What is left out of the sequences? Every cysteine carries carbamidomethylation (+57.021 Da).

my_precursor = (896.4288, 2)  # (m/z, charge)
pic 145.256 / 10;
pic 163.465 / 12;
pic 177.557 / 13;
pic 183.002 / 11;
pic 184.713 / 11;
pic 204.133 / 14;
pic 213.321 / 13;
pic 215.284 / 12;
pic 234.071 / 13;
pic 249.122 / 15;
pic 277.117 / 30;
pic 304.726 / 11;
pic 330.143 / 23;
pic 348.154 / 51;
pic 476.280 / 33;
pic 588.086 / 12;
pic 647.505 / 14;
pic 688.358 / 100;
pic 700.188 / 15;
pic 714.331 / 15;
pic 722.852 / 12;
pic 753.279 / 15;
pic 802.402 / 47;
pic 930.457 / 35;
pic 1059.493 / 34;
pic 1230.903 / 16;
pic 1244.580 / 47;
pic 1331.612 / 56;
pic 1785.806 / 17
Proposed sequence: EFALSGQEQNPDLTSR
Confidence: very strong
Modified residues: none
Precursor mass error: -0.3 ppm
Intensity explained: 70%
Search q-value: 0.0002
Protein: KsdD-like steroid dehydrogenase MSMEG_5835 (MSMEG_5835, A0R4H4)
Protein positions: 347-362
Measured neutral mass: 1790.843 Da
Residues whose order the peaks leave open: E1-F2, G6-Q7, P11-D12, L13-R16
Peak annotations: {"y4": 476.280, "y6": 688.358, "y7": 802.402, "y8": 930.457, "y9": 1059.493, "y11": 1244.580, "y12": 1331.612, "y13++": 722.852, "b2": 277.117, "b3": 348.154, "y13-NH3++": 714.331, "b3-H2O": 330.143, "a2": 249.122}

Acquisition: Source organism: Mycolicibacterium smegmatis. Conditions of this sample: material: cells; genotype: CarD-FLAG; treatment: anhydrotetracycline induction; dose: 1 ng/mL anhydrotetracycline; time: stationary phase (24 h); medium: Middlebrook 7H9 with 0.2% glycerol and 0.05% Tween 80; extract: anti-FLAG immunoprecipitation eluate. Proteins were cut into peptides with trypsin. Tandem mass spectra were obtained on Orbitrap Fusion Lumos by means of HCD fragmentation.